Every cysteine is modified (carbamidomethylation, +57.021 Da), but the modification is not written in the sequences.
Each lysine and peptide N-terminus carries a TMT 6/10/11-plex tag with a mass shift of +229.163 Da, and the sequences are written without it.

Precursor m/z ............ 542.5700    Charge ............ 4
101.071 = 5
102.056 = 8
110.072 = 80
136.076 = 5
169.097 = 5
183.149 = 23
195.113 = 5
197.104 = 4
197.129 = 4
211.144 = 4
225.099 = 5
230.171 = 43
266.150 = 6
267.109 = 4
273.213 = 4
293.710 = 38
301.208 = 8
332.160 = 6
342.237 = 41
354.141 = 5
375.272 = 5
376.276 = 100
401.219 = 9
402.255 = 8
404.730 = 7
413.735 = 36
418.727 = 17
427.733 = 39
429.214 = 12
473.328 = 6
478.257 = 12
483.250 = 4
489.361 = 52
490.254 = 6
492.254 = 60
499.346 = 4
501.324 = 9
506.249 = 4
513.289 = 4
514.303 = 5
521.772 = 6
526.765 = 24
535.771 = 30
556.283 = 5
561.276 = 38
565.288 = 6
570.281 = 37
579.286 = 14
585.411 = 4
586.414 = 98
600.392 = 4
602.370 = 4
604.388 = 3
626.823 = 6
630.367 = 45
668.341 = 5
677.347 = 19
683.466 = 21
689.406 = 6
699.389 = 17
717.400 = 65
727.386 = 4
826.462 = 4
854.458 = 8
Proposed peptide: ATVESHESSLTLPPIK
Confidence: highly likely, 90%
Calculated monoisotopic mass: 2166.2302 Da | Explained intensity: 82% | Backbone bonds with an ion: 13 of 15 | Protein match: [Pyruvate dehydrogenase (acetyl-transferring)] kinase isozyme 2, mitochondrial (Pdk2, Q9JK42) | Position in protein: 259-274
Peak labels:
y1 +K: 376.276
y2 +I: 489.361
y3 +P: 586.414
y3++: 293.710
y4 +P: 683.466
y4++: 342.237
b1 +A: 301.208
b2 +T: 402.255
b3 +V: 501.324
b4 +E: 630.367
b5 +S: 717.400
b6 +H: 854.458
b6++: 427.733
b7++ +E: 492.254
b8++ +S: 535.771
b9++ +S: 579.286
b5-H2O: 699.389
b6-H2O++: 418.727
b7-H2O++: 483.250
b8-H2O++: 526.765
b9-H2O++: 570.281
b10-H2O++: 626.823
b11-H2O++: 677.347
a1: 273.213
a3: 473.328
a4: 602.370
a5: 689.406
a6: 826.462
internal LP-CO: 183.149
internal PP: 195.113
internal SH-CO: 197.104
internal LP: 211.144
internal SH: 225.099
internal HE: 267.109
internal ESH: 354.141
immonium E: 102.056
immonium H: 110.072
cleaved tag: 230.171

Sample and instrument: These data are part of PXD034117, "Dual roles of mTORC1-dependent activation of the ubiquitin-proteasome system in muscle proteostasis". Sample source (organism): Mus musculus. Recorded for this sample: material: skeletal muscle. The digesting enzyme was trypsin. The instrument was Q Exactive HF.